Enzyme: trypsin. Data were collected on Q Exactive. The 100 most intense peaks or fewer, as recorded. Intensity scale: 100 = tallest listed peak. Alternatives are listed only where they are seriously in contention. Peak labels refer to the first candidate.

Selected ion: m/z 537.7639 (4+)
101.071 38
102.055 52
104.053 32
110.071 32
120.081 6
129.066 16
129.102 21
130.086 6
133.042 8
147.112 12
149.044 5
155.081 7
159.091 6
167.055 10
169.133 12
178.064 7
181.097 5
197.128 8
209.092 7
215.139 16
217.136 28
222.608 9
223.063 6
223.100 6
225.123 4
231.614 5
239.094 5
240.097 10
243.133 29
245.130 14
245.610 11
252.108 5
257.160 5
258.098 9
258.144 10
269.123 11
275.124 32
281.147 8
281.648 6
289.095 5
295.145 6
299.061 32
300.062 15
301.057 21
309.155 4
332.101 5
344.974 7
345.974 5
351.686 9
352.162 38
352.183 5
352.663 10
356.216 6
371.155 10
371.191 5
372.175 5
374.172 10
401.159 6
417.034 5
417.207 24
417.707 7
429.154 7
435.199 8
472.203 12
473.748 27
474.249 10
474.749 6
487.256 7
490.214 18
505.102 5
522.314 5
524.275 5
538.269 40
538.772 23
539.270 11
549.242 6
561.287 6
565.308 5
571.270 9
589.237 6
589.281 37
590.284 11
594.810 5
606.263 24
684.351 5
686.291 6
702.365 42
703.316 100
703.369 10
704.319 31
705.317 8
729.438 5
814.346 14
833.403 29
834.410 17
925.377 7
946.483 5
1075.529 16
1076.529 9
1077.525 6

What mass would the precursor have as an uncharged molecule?
It is 2147.026 Da, since (m/z − 1.00728) × 4 gives that value.

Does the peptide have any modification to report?
Yes: carbamidomethylation on C16.

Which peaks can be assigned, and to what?
101.071 imm Q
102.055 imm E
104.053 imm M
110.071 imm H
129.102 y(1)-H2O
130.086 y(1)-NH3
133.042 imm C(cam)
147.112 y(1)
155.081 PG internal
215.139 LE-CO internal
217.136 IM-CO internal
225.123 LE-H2O internal
243.133 LE internal
245.130 IM internal
245.610 b(4)^2
252.108 HN internal
257.160 y(2)-H2O
258.144 y(2)-NH3
269.123 PGN internal
275.124 b(2)
289.095 C(+57.02)Q internal
295.145 b(5)^2
332.101 GNC(+57.02) internal
351.686 b(6)^2
352.162 y(6)^2
352.663 y(6)^2 isotope
356.216 LEL internal
371.155 b(3)-H2O
371.191 LEQ internal
372.175 ELE internal
374.172 MLE internal
417.207 b(7)^2
417.707 b(7)^2 isotope
429.154 PGNC(+57.02) internal
435.199 y(3)
472.203 b(4)-H2O
473.748 b(8)^2
474.249 b(8)^2 isotope
474.749 b(8)^2 2nd isotope
487.256 IMLE internal
490.214 b(4)
549.242 y(4)
561.287 a(5)
571.270 b(5)-H2O
589.237 y(5)-NH3
589.281 b(5)
590.284 b(5) isotope
594.810 b(10)^2
606.263 y(5)
684.351 b(6)-H2O
686.291 y(6)-NH3
702.365 b(6)
703.316 y(6)
703.369 b(6) isotope
704.319 y(6) isotope
705.317 y(6) 2nd isotope
814.346 y(7)-NH3
833.403 b(7)
834.410 b(7) isotope
946.483 b(8)
1075.529 b(9)
1076.529 b(9) isotope
1077.525 b(9) 2nd isotope

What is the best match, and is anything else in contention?
HHNTVIMLELEQPGNC(+57.02)QK (confident, 99%)

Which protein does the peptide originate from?
Beta-galactosidase (Bm5835, A0A0H5S1L1), residues 598 to 615.

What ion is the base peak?
m/z 703.316 is y(6): the last 6 residues (PGNCQK), charge 1+.

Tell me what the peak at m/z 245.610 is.
The peak at m/z 245.610 is b(4)^2: the first 4 residues (HHNT), charge 2+.

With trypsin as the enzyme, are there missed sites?
The peptide contains none.